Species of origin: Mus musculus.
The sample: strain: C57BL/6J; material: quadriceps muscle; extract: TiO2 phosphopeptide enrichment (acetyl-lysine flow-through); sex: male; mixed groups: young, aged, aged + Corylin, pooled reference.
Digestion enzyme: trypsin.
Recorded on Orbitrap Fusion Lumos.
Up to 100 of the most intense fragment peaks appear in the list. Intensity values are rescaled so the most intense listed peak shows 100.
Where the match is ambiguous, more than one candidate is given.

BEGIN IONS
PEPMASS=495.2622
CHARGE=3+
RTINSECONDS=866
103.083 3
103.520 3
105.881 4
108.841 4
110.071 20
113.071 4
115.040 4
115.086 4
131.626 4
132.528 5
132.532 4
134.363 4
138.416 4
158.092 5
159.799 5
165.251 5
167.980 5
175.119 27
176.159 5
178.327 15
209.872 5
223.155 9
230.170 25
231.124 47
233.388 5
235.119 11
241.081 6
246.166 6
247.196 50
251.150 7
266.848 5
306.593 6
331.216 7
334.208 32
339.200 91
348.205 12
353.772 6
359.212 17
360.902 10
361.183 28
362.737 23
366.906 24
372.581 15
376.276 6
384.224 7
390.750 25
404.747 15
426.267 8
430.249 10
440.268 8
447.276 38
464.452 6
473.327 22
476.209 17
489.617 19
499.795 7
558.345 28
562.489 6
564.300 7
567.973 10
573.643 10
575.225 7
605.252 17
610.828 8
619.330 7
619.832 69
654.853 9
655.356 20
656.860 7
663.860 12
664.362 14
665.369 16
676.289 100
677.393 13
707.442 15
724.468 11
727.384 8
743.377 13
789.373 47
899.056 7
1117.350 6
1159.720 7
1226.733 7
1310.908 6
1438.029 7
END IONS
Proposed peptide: EAK(+229.16)HIAEDADR [99%]
Modifications: a TMT 6/10/11-plex tag on K3 | Calculated monoisotopic mass: 1482.7630 Da | Matched intensity: 36% | Source protein: Tropomyosin alpha-1 chain (Tpm1, P58771) | Residues: 150-160 | Measured neutral mass: 1482.765 Da | Stretches of unproven order: E1-K3, A9-D10
Fragment annotation:
immonium H	110.071
y1-NH3	158.092
y1	175.119
intact tag	230.170
b4-H2O++	339.200
b4++	348.205
y3	361.183
b5++	404.747
b6++	440.268
y4	476.209
b3	558.345
y5	605.252
y6	676.289
b4-H2O	677.393
y7	789.373